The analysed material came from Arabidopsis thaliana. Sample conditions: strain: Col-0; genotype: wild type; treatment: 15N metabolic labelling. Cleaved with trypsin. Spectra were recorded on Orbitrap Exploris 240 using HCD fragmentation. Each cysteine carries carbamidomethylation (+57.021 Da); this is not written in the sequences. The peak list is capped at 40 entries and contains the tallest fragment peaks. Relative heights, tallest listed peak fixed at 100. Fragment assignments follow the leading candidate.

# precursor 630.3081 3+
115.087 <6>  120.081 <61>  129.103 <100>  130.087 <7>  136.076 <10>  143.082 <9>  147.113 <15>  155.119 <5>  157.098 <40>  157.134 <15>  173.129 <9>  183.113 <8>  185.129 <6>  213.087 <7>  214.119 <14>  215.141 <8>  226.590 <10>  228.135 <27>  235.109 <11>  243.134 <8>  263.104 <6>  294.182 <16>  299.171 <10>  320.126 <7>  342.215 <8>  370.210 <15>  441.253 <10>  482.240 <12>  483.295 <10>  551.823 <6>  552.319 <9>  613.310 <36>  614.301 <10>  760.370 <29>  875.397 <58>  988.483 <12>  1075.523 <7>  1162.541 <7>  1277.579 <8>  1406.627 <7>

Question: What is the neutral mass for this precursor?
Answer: Subtract 1.00728 from the m/z and multiply the result by 3: 1887.902 Da.

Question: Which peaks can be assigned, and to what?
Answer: y1 +K (147.11); y2 +F (294.18); y3 +F (441.25); y5 +GD (613.31); y6 +F (760.37); y7 +D (875.40); y8 +I (988.48); y9 +S (1075.52); y10 +S (1162.54); y11 +D (1277.58); y12 +E (1406.63); b2 +GV (157.10); b3 +A (228.14); b4 +A (299.17); b5 +A (370.21); b6 +I (483.30); y1-NH3 (130.09); a2 (129.10); a5 (342.22); internal-AA-CO (115.09); internal-AA (143.08); internal-AI-CO (157.13); internal-AI (185.13); internal-AAA (214.12); internal-IE-CO (215.14); internal-DF-CO (235.11); internal-IE (243.13); internal-DF (263.10); internal-DFG (320.13); imm. F (120.08)

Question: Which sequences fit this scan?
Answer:
1. GVAAAIEDSSIDFGDFFK (confidence 99%)

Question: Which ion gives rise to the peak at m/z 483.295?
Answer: It is b6 at m/z 483.295: the first 6 residues (GVAAAI), charge 1+.

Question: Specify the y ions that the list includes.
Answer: y1, y2, y3, y5, y6, y7, y8, y9, y10, y11 and y12.

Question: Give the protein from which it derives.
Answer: Preprotein translocase subunit SCY1, chloroplastic (SCY1, Q38885), residues 118 to 135; the same sequence is also encoded elsewhere (other genes: 2).

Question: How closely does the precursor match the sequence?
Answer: Computed m/z 630.3036, giving +7.1 ppm error.